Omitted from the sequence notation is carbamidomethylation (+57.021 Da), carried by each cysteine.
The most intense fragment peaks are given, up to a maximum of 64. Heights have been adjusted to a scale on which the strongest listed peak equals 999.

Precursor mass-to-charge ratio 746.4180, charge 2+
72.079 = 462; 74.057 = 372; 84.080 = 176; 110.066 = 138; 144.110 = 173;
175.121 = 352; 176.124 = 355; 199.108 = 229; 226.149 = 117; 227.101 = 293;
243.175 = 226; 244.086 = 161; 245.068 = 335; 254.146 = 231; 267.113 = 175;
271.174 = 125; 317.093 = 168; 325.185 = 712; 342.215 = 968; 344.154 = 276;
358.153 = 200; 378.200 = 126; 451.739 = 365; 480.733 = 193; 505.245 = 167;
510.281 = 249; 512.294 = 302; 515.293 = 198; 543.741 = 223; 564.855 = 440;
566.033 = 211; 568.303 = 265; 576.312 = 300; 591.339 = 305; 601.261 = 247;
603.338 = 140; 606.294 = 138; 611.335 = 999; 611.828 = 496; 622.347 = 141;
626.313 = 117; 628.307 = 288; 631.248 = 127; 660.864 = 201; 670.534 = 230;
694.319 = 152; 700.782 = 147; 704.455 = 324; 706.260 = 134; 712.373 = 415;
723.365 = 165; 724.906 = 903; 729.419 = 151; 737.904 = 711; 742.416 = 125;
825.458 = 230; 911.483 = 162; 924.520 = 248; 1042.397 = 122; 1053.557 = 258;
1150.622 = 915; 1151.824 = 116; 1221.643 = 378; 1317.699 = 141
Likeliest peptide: K[Carbamyl]VAPEVIAEHTVR
Match probability: 0.90
PTMs: carbamylation on K1
Elemental formula: C65H110N20O20
Monoisotopic mass: 1490.8205 Da
Intensity explained: 46%
Backbone bonds with an ion: 9 of 12
Order not shown by the fragments: A8-E9, H10-V12
Marked peaks: y1 at 175.121, y4 at 512.294, y6 at 712.373, y7 at 825.458, y8 at 924.520, y9 at 1053.557, y10 at 1150.622, y11 at 1221.643, y11++ at 611.335, y12++ at 660.864, b2 at 271.174, b3 at 342.215, b5 at 568.303, b12 at 1317.699, b2-NH3 at 254.146, b3-NH3 at 325.185, parent-NH3++ at 737.904, internal PE-CO at 199.108, internal PE at 227.101, immonium V at 72.079

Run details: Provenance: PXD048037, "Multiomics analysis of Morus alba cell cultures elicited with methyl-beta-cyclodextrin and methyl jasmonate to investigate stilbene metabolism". Biological source: Morus alba. Lyophilized cells washed, phenol protein extraction, methanol/ammonium acetate precipitation, trypsin digestion, C18 cleanup; Agilent 1290 UHPLC with AdvanceBio Peptide mapping column, 3-40% ACN gradient, 6550 iFunnel Q-TOF, Auto MS/MS top 20, label-free. The sample: material: suspension culture cells; extract: total protein, phenol extraction, tryptic digest. Cleaved with trypsin. How were the spectra acquired? On 6550 iFunnel Q-TOF LC/MS, using CID.